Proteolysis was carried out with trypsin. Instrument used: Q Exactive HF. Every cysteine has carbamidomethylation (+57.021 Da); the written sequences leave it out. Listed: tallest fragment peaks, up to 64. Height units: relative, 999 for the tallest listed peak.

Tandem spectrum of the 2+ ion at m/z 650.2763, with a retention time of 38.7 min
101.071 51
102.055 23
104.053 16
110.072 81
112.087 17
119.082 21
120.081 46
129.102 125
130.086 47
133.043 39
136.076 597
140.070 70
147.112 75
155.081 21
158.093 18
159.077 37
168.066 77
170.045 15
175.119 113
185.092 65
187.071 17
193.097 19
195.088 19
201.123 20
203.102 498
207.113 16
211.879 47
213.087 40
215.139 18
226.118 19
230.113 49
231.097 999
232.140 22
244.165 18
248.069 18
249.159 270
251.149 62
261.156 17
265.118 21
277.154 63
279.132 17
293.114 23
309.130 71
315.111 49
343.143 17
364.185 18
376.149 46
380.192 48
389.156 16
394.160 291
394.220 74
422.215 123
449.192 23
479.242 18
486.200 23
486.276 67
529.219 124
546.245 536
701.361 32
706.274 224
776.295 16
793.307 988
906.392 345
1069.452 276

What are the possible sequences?
1. TEYISCPGCGR, 99%

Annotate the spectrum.
102.055 immonium E; 112.087 immonium R-NH3; 133.043 immonium C(cam); 136.076 immonium Y; 155.081 int. PG; 158.093 y1-NH3; 175.119 y1; 201.123 int. IS; 203.102 a2; 213.087 b2-H2O; 231.097 b2; 232.140 y2; 248.069 int. SC; 249.159 int. YI-CO; 265.118 int. EY-CO; 277.154 int. YI; 293.114 int. EY; 315.111 int. CPG; 364.185 int. YIS; 376.149 b3-H2O; 394.160 b3; 449.192 y4; 529.219 y5-NH3; 546.245 y5; 706.274 y6; 793.307 y7; 906.392 y8; 1069.452 y9